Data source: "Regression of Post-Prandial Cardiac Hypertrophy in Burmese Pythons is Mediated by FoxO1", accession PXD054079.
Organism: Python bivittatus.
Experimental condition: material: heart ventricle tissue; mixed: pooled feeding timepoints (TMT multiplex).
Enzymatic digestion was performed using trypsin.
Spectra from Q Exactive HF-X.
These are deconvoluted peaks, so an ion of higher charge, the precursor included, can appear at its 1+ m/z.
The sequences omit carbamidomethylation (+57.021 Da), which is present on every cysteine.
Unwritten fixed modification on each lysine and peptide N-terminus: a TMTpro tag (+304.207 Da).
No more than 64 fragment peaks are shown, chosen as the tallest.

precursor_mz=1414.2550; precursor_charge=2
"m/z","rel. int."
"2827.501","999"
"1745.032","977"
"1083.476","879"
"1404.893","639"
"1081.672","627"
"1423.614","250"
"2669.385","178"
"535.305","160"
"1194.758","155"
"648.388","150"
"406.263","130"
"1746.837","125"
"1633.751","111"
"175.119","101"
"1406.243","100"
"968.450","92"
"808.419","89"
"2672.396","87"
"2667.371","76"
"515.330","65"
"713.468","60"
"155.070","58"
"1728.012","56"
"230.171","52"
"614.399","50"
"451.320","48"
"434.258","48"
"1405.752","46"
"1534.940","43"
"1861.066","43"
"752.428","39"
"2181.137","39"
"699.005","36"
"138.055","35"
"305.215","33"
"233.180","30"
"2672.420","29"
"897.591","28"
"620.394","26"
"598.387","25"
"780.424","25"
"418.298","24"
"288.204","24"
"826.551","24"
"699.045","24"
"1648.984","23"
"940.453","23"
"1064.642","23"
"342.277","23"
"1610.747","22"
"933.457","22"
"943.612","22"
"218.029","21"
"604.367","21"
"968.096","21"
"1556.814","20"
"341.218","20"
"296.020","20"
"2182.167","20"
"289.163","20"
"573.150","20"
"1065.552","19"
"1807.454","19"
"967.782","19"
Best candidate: TELCCDPNEPILPSAIVVNLLR
Confidence: very high
Lower-ranked matches: none
Modified residues: only the fixed ones
Formula: C117[13C]7H208N30[15N]2O38S2
Intensity explained: 83%
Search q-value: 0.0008
Protein: NLR family member X1 (NLRX1, A0A9F2R7V6)
Location: 276-297
Precursor neutral mass: 2826.495 Da
Order not fixed by the main ion series: P7-E9, P10-I11, P13-S14, N19-L20
Peaks accounted for: {"175.12": "y1", "288.20": "y2", "515.33": "y4", "614.40": "y5", "713.47": "y6", "826.55": "y7", "897.59": "y8", "1081.67": "y10", "1194.76": "y11", "1404.89": "y13", "1745.03": "y16", "406.26": "b1", "535.31": "b2", "648.39": "b3", "808.42": "b4", "968.45": "b5", "1083.48": "b6", "1423.61": "b9", "1633.75": "b11", "1746.84": "b12", "1064.64": "y10-NH3", "1728.01": "y16-NH3", "620.39": "a3", "780.42": "a4", "940.45": "a5", "1405.75": "precursor-NH3²⁺", "2827.50": "precursor", "341.22": "NLL internal", "305.22": "cleaved tag", "1406.24": "precursor-NH3²⁺ 13C"}